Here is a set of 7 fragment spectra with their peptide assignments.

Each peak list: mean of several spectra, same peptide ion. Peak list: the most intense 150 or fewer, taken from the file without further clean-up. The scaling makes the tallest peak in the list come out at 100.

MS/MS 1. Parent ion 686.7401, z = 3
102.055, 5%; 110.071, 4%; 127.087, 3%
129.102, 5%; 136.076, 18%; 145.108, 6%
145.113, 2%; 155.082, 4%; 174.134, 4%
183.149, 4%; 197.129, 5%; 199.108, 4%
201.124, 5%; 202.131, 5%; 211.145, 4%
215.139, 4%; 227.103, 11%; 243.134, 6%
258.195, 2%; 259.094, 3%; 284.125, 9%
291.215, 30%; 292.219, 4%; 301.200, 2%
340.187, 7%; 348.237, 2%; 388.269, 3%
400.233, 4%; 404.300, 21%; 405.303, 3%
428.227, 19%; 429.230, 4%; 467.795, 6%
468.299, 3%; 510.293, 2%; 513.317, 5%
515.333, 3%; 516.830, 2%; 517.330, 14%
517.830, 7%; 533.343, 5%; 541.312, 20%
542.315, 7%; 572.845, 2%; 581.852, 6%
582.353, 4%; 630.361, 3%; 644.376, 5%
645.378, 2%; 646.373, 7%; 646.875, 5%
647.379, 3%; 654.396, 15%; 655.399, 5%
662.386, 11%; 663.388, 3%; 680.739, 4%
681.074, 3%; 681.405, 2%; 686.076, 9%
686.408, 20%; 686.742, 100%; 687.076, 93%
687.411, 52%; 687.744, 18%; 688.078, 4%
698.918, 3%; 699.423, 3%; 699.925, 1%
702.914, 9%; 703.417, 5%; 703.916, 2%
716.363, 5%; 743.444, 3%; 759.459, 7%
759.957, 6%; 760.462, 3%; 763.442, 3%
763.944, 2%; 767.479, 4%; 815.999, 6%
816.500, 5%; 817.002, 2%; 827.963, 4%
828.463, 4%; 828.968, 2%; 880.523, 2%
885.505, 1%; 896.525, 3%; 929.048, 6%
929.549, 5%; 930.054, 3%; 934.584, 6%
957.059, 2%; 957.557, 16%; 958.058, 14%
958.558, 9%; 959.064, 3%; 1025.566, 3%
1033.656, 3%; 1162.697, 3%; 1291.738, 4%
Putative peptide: (itraq4)-GPEIIIEEVK(itraq4)EEIK(itraq4) (confidence 99%)
Peak annotations: 291.215 y1 | 404.300 y2 | 533.343 y3 | 662.386 y4 | 934.584 y5 | 467.795 y5^2 | 1033.656 y6 | 517.330 y6^2 | 1162.697 y7 | 581.852 y7^2 | 1291.738 y8 | 646.373 y8^2 | 702.914 y9^2 | 759.459 y10^2 | 815.999 y11^2 | 880.523 y12^2 | 929.048 y13^2 | 202.131 b1 | 428.227 b3 | 541.312 b4 | 654.396 b5 | 767.479 b6 | 896.525 b7 | 1025.566 b8 | 698.918 b10^2 | 763.442 b11^2 | 827.963 b12^2 | 515.333 y3-18 | 644.376 y4-18 | 572.845 y7-18^2 | 174.134 a1 | 400.233 a3 | 513.317 a4 | 680.739 prec-18^3 | 686.742 prec^3 | 199.108 int. PE-28 | 215.139 int. EI-28 | 227.103 int. PE | 243.134 int. EI | 259.094 int. EE | 340.187 int. PEI | 630.361 int. EEVK(itraq4) | 102.055 imm E | 145.108 whole tag | 292.219 y1+i | 405.303 y2+i | 429.230 b3+i | 468.299 y5^2+i | 517.830 y6^2+i | 542.315 b4+i | 582.353 y7^2+i | 645.378 y4-18+i | 646.875 y8^2+i | 647.379 y8^2+2i | 655.399 b5+i | 663.388 y4+i | 681.074 prec-18^3+i | 681.405 prec-18^3+2i | 687.076 prec^3+i | 687.411 prec^3+2i | 687.744 prec^3+3i | 699.423 b10^2+i | 699.925 b10^2+2i | 703.417 y9^2+i | 703.916 y9^2+2i | 759.957 y10^2+i | 760.462 y10^2+2i | 763.944 b11^2+i | 816.500 y11^2+i | 817.002 y11^2+2i | 828.463 b12^2+i | 828.968 b12^2+2i | 929.549 y13^2+i | 930.054 y13^2+2i

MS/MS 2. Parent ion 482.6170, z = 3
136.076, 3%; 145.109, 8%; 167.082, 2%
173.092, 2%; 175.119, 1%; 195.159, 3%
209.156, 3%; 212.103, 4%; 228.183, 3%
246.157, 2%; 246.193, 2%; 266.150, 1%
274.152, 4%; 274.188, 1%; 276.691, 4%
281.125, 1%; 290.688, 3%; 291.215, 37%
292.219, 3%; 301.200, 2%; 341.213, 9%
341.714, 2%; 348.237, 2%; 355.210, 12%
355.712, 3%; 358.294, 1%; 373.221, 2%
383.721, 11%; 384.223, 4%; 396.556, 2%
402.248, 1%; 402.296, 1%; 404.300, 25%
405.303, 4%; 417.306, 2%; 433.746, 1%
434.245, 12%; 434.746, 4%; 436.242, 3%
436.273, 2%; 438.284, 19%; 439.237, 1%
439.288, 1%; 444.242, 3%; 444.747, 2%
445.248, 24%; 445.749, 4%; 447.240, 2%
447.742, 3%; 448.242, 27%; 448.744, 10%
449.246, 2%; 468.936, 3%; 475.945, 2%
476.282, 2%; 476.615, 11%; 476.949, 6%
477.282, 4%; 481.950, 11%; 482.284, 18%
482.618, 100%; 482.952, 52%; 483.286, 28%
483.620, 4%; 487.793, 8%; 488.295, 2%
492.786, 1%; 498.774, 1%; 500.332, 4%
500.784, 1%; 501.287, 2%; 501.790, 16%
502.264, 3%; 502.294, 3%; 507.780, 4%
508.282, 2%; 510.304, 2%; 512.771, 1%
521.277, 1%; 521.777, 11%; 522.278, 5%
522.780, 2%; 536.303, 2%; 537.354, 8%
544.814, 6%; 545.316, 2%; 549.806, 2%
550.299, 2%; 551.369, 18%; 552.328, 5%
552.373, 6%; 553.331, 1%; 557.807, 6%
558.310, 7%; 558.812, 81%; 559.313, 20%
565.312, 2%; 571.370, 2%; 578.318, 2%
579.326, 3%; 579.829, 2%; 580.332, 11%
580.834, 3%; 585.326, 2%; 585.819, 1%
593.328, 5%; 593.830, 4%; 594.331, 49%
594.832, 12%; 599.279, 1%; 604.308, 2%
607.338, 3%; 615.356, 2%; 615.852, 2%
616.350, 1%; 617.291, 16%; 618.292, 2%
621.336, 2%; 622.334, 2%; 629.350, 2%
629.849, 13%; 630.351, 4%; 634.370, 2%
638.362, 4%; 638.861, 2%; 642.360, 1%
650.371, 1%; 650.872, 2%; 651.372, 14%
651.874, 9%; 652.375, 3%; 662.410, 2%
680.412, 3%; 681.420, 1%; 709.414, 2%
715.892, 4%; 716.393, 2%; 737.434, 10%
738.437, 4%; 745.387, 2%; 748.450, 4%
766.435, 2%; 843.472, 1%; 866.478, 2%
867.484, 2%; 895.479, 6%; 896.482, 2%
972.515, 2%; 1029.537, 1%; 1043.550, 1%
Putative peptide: (itraq4)-K(itraq4)YEGEFLK(itraq4) (confidence 99%)
Peak annotations: 291.215 y1 | 404.300 y2 | 551.369 y3 | 680.412 y4 | 737.434 y5 | 866.478 y6 | 433.746 y6^2 | 1029.537 y7 | 417.306 b1 | 209.156 b1^2 | 290.688 b2^2 | 709.414 b3 | 355.210 b3^2 | 766.435 b4 | 383.721 b4^2 | 895.479 b5 | 448.242 b5^2 | 521.777 b6^2 | 578.318 b7^2 | 274.188 y1-17 | 662.410 y4-18 | 439.237 b5-18^2 | 512.771 b6-18^2 | 738.437 a4 | 867.484 a5 | 476.615 prec-18^3 | 482.618 prec^3 | 136.076 imm Y | 145.109 whole tag | 292.219 y1+i | 355.712 b3^2+i | 384.223 b4^2+i | 405.303 y2+i | 448.744 b5^2+i | 449.246 b5^2+2i | 476.949 prec-18^3+i | 477.282 prec-18^3+2i | 482.952 prec^3+i | 483.286 prec^3+2i | 483.620 prec^3+3i | 522.278 b6^2+i | 522.780 b6^2+2i | 552.373 y3+i | 681.420 y4+i | 896.482 b5+i

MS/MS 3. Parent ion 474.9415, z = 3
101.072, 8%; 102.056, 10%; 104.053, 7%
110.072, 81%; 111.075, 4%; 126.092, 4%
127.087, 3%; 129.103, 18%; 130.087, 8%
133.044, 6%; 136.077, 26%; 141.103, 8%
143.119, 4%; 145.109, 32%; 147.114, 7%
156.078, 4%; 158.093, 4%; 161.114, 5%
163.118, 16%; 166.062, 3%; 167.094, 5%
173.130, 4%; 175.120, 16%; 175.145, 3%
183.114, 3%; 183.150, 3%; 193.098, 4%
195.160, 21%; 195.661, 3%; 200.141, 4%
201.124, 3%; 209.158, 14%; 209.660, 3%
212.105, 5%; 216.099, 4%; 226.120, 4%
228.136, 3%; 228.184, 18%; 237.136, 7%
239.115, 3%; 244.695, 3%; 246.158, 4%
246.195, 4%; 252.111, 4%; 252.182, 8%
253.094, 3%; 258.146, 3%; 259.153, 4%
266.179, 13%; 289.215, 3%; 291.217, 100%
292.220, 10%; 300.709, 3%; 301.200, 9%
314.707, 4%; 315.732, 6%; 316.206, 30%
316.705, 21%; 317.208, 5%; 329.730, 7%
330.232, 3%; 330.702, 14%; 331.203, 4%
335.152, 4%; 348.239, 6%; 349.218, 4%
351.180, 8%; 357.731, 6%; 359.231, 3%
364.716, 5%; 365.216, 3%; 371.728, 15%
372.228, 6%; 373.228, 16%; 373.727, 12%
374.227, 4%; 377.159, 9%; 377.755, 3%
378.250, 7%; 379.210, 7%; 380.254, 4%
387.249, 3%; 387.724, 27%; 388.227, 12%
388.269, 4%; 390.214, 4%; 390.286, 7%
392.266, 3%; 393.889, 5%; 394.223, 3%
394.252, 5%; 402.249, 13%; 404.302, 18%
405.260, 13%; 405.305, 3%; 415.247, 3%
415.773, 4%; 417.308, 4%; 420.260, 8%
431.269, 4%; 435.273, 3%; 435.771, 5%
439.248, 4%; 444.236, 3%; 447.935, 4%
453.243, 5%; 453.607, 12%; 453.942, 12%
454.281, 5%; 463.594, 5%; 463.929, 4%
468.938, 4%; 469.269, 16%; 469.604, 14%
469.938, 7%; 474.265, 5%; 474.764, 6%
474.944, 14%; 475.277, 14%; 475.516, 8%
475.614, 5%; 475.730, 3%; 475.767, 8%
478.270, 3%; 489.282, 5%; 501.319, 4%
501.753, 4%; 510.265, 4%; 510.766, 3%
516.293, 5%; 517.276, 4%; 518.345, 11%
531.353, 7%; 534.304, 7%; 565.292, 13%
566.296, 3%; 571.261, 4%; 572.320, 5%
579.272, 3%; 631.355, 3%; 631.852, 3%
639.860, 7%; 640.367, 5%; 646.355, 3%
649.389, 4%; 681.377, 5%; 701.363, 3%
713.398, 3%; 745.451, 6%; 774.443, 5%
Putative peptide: (itraq4)-K(itraq4)NENMNIK(itraq4) (confidence 99%)
Peak annotations: 291.217 y1 | 404.302 y2 | 518.345 y3 | 649.389 y4 | 417.308 b1 | 209.158 b1^2 | 531.353 b2 | 266.179 b2^2 | 330.702 b3^2 | 774.443 b4 | 387.724 b4^2 | 453.243 b5^2 | 510.265 b6^2 | 501.319 y3-17 | 379.210 b4-17^2 | 444.236 b5-18^2 | 501.753 b6-17^2 | 468.938 prec-18^3 | 469.269 prec-17^3 | 474.944 prec^3 | 102.056 imm E | 104.053 imm M | 145.109 whole tag | 209.660 b1^2+i | 292.220 y1+i | 331.203 b3^2+i | 388.227 b4^2+i | 405.305 y2+i | 469.604 prec-17^3+i | 469.938 prec-17^3+2i | 475.277 prec^3+i | 475.614 prec^3+2i | 510.766 b6^2+i

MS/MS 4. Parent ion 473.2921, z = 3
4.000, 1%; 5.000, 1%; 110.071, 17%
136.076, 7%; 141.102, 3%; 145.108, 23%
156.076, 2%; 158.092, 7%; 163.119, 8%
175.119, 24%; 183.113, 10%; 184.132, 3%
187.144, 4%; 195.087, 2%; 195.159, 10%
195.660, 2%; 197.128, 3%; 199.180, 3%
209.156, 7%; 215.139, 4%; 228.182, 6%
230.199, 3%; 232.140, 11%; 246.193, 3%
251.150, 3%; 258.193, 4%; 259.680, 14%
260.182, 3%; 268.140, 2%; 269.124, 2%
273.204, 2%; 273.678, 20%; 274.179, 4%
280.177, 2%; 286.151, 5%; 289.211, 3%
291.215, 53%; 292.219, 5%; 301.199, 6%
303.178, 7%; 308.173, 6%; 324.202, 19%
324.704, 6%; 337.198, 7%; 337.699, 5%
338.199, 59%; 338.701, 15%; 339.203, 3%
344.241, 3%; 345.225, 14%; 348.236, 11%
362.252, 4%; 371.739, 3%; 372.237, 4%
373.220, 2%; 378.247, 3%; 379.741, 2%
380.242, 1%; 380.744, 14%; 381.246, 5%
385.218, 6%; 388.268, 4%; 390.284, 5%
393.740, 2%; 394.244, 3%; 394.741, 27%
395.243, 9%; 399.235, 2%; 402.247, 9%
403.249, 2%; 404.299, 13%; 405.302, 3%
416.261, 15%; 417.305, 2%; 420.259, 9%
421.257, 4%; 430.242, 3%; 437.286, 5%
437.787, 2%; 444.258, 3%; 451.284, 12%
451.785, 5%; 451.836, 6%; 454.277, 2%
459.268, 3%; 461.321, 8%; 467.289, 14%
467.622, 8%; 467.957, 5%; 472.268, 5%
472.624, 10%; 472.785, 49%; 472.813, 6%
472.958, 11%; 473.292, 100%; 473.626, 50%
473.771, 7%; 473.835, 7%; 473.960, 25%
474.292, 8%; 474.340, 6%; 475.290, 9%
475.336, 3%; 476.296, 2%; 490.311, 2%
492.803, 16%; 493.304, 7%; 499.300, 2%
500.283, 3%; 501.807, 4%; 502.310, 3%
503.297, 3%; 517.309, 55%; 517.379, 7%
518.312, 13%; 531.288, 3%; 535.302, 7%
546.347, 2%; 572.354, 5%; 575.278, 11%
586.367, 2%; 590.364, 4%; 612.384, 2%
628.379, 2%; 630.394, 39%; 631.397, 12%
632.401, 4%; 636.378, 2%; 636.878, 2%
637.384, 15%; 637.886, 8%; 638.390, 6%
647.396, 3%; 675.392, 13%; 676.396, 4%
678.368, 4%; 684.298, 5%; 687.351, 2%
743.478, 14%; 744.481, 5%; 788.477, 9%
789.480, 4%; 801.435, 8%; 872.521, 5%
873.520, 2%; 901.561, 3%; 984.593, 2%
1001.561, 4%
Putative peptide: (itraq4)-K(itraq4)EELLTLQR (confidence 99%)
Peak annotations: 175.119 y1 | 303.178 y2 | 416.261 y3 | 517.309 y4 | 630.394 y5 | 743.478 y6 | 872.521 y7 | 1001.561 y8 | 417.305 b1 | 209.156 b1^2 | 546.347 b2 | 273.678 b2^2 | 675.392 b3 | 338.199 b3^2 | 788.477 b4 | 394.741 b4^2 | 901.561 b5 | 451.284 b5^2 | 501.807 b6^2 | 158.092 y1-17 | 286.151 y2-17 | 399.235 y3-17 | 499.300 y4-18 | 500.283 y4-17 | 612.384 y5-18 | 984.593 b6-18 | 492.803 b6-18^2 | 647.396 a3 | 467.289 prec-18^3 | 473.292 prec^3 | 187.144 int. LT-28 | 197.128 int. LT-18 | 215.139 int. LT | 145.108 whole tag | 274.179 b2^2+i | 338.701 b3^2+i | 339.203 b3^2+2i | 395.243 b4^2+i | 451.785 b5^2+i | 467.622 prec-18^3+i | 467.957 prec-18^3+2i | 473.626 prec^3+i | 473.960 prec^3+2i | 474.292 prec^3+3i | 493.304 b6-18^2+i | 502.310 b6^2+i | 518.312 y4+i | 631.397 y5+i | 632.401 y5+2i | 676.396 b3+i | 744.481 y6+i | 789.480 b4+i | 873.520 y7+i

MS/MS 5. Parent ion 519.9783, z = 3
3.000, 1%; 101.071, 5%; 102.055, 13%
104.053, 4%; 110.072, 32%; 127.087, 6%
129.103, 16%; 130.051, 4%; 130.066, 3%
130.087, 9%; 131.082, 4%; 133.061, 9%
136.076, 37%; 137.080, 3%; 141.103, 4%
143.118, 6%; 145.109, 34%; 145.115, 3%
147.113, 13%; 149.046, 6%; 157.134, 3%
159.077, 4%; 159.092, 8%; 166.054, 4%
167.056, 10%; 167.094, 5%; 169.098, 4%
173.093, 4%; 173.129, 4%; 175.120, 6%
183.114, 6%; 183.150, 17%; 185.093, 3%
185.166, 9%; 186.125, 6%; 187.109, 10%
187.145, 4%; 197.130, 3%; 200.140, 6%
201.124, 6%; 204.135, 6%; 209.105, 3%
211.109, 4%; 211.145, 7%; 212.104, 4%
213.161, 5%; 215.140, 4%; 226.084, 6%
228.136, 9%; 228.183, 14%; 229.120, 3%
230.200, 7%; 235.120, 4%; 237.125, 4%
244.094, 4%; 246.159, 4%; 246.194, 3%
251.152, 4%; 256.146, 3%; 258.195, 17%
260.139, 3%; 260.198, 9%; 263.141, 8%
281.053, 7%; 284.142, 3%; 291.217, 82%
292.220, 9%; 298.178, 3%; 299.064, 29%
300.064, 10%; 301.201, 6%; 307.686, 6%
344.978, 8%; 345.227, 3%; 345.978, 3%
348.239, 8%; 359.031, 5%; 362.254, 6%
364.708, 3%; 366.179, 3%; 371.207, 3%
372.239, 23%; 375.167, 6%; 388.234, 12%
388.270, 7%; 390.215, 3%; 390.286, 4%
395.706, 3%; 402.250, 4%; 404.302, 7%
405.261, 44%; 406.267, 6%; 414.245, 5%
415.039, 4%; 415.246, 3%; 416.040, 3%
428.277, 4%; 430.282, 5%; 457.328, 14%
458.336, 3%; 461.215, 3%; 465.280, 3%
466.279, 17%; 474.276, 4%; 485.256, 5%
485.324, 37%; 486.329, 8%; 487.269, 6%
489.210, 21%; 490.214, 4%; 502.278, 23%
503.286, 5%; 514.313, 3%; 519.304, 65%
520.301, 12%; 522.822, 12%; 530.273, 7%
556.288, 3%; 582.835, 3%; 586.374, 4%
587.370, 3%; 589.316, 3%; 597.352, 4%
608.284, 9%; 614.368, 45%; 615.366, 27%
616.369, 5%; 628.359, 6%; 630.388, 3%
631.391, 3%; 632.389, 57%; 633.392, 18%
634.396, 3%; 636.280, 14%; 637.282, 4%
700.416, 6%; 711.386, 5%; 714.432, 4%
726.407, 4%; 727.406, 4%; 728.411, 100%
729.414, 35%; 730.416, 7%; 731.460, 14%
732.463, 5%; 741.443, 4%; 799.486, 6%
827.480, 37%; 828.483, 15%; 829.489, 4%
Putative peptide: (itraq4)-LNLENVVLNNK(itraq4) (confidence 99%)
Peak annotations: 291.217 y1 | 405.261 y2 | 632.389 y4 | 731.460 y5 | 258.195 b1 | 372.239 b2 | 485.324 b3 | 614.368 b4 | 728.411 b5 | 827.480 b6 | 388.234 y2-17 | 502.278 y3-17 | 714.432 y5-17 | 711.386 b5-17 | 230.200 a1 | 457.328 a3 | 586.374 a4 | 700.416 a5 | 799.486 a6 | 185.166 int. VL-28 | 200.140 int. NL-28 | 213.161 int. VL | 226.084 int. EN-18 | 228.136 int. NL | 244.094 int. EN | 102.055 imm E | 145.109 whole tag | 292.220 y1+i | 406.267 y2+i | 458.336 a3+i | 486.329 b3+i | 503.286 y3-17+i | 587.370 a4+i | 615.366 b4+i | 616.369 b4+2i | 633.392 y4+i | 634.396 y4+2i | 729.414 b5+i | 730.416 b5+2i | 732.463 y5+i | 828.483 b6+i | 829.489 b6+2i

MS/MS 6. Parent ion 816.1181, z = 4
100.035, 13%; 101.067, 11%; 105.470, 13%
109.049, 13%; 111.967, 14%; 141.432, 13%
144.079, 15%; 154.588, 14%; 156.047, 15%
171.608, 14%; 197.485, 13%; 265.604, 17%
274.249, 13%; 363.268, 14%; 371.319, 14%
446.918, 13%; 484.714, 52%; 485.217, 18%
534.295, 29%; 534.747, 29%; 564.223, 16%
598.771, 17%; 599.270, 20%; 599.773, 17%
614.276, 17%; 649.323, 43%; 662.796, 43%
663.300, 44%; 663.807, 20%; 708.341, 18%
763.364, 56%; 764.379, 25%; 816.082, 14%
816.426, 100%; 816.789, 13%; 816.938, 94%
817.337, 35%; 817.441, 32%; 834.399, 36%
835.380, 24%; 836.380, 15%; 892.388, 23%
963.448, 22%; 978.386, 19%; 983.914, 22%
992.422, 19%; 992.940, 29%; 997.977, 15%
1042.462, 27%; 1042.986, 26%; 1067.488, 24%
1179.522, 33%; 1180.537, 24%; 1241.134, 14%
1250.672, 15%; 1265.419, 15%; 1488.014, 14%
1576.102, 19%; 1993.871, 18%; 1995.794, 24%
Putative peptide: (itraq4)-HAENEENVEQIETDSNVSEEANDENK(itraq4) (confidence 90%)
Peak annotations: 534.295 y3 | 649.323 y4 | 763.364 y5 | 834.399 y6 | 963.448 y7 | 1179.522 y9 | 484.714 b7^2 | 1067.488 b8 | 598.771 b9^2 | 662.796 b10^2 | 992.422 b16^2 | 983.914 b16-17^2 | 485.217 b7^2+i | 599.270 b9^2+i | 599.773 b9^2+2i | 663.300 b10^2+i | 663.807 b10^2+2i | 764.379 y5+i | 992.940 b16^2+i | 1180.537 y9+i

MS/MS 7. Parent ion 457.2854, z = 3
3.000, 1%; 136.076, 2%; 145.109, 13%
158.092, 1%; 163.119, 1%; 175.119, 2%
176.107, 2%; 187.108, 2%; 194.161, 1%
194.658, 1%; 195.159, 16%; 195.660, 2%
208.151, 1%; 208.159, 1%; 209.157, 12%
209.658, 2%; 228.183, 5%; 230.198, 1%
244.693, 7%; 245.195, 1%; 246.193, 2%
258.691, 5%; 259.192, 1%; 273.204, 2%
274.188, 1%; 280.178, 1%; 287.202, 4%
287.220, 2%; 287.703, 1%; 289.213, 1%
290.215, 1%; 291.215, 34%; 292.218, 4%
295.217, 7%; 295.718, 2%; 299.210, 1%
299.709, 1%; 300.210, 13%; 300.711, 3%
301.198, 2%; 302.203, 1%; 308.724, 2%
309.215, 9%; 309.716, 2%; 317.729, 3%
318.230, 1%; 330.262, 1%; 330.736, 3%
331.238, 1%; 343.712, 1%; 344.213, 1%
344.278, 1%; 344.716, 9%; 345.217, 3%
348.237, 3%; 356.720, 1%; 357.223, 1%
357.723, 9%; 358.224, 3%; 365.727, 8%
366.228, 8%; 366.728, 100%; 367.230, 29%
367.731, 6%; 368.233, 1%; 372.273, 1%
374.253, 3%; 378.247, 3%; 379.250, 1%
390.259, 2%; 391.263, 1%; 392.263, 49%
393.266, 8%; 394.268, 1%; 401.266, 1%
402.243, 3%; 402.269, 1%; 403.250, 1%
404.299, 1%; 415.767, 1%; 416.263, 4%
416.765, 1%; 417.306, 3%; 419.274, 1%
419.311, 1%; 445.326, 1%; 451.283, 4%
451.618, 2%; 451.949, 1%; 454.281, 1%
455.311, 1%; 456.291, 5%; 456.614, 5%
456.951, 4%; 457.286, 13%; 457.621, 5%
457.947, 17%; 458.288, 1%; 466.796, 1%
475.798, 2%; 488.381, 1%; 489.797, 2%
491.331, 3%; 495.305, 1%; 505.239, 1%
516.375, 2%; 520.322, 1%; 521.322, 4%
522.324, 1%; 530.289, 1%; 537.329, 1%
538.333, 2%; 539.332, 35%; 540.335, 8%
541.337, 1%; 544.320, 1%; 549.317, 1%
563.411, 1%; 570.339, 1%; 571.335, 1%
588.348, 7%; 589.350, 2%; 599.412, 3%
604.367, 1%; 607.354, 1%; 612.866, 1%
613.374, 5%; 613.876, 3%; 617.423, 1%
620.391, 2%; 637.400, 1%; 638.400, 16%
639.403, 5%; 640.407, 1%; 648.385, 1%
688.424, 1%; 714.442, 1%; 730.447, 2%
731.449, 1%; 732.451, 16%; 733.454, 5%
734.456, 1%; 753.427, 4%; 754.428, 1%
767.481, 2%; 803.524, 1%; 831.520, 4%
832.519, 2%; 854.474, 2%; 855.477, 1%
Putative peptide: (itraq4)-K(itraq4)VTDVFTK(itraq4) (confidence 99%)
Peak annotations: 291.215 y1 | 392.263 y2 | 539.332 y3 | 638.400 y4 | 753.427 y5 | 854.474 y6 | 417.306 b1 | 209.157 b1^2 | 516.375 b2 | 258.691 b2^2 | 617.423 b3 | 309.215 b3^2 | 732.451 b4 | 366.728 b4^2 | 831.520 b5 | 416.263 b5^2 | 489.797 b6^2 | 273.204 y1-18 | 274.188 y1-17 | 374.253 y2-18 | 521.322 y3-18 | 620.391 y4-18 | 599.412 b3-18 | 300.210 b3-18^2 | 714.442 b4-18 | 357.723 b4-18^2 | 488.381 a2 | 803.524 a5 | 451.283 prec-18^3 | 457.286 prec^3 | 145.109 whole tag | 209.658 b1^2+i | 259.192 b2^2+i | 292.218 y1+i | 300.711 b3-18^2+i | 309.716 b3^2+i | 358.224 b4-18^2+i | 367.230 b4^2+i | 367.731 b4^2+2i | 368.233 b4^2+3i | 393.266 y2+i | 394.268 y2+2i | 416.765 b5^2+i | 451.618 prec-18^3+i | 451.949 prec-18^3+2i | 457.621 prec^3+i | 522.324 y3-18+i | 540.335 y3+i | 541.337 y3+2i | 639.403 y4+i | 640.407 y4+2i | 733.454 b4+i | 734.456 b4+2i | 754.428 y5+i | 832.519 b5+i | 855.477 y6+i

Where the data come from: Derived from Plasmodium falciparum. MS/MS fragmentation: HCD.